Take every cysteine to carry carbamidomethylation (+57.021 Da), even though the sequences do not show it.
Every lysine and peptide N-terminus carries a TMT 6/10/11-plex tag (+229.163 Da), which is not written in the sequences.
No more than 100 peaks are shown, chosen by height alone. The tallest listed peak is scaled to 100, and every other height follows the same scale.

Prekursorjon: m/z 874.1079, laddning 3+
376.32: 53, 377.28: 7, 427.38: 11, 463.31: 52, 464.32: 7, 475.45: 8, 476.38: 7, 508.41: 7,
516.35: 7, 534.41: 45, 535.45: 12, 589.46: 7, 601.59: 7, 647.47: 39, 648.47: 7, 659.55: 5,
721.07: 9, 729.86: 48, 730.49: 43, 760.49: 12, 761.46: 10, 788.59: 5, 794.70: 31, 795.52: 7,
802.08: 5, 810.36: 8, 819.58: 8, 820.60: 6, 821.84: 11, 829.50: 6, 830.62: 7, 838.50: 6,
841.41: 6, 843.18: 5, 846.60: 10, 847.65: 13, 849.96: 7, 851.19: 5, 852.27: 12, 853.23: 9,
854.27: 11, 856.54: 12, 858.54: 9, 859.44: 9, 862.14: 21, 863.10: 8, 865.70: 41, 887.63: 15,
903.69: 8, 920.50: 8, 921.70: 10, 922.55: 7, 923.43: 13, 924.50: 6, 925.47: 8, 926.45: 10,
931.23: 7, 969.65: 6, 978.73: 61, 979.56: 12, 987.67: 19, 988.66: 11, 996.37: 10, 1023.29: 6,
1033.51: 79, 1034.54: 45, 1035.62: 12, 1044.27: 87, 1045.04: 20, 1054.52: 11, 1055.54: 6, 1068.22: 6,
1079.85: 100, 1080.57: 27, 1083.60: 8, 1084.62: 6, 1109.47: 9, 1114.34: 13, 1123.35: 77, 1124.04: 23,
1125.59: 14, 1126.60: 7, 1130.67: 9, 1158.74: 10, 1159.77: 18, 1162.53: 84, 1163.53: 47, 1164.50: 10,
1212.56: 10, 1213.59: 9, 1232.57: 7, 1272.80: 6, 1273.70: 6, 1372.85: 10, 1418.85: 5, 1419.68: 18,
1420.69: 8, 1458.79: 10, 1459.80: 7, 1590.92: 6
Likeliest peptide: ENWCTIEPCPDAASLLASK, 99%
Formula: C108[13C]8H184N26[15N]2O36S2 | Calculated monoisotopic mass: 2619.3079 Da | Share of listed intensity explained: 60% | Bond coverage: 11 of 18 | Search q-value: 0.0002 | Neutral mass: 2619.302 Da
Labelled peaks: 376.32: y1+ | 377.28: y1+ M+1 | 463.31: y2+ | 464.32: y2+ M+1 | 516.35: y3-H2O+ | 534.41: y3+ | 535.45: y3+ M+1 | 601.59: y10++ | 647.47: y4+ | 648.47: y4+ M+1 | 721.07: y12-H2O++ | 729.86: y12++ | 760.49: y5+ | 794.70: y13++ | 829.50: y6-H2O+ | 830.62: y6-NH3+ | 847.65: y6+ | 852.27: b12++ | 887.63: b13++ | 920.50: b5+ | 978.73: b15-H2O++ | 987.67: b15++ | 1033.51: b6+ | 1034.54: b6+ M+1 | 1044.27: b16++ | 1079.85: b17++ | 1123.35: b18++ | 1162.53: b7+ | 1163.53: b7+ M+1 | 1419.68: b9+ | 1420.69: b9+ M+1 | 1458.79: y12+ | 1459.80: y12+ M+1

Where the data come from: The origin of the sample is Homo sapiens. Digested with trypsin. The measurements used Orbitrap Fusion Lumos as the mass spectrometer and CID for fragmentation. Low-resolution MS/MS; allow 0.5 m/z on fragment masses.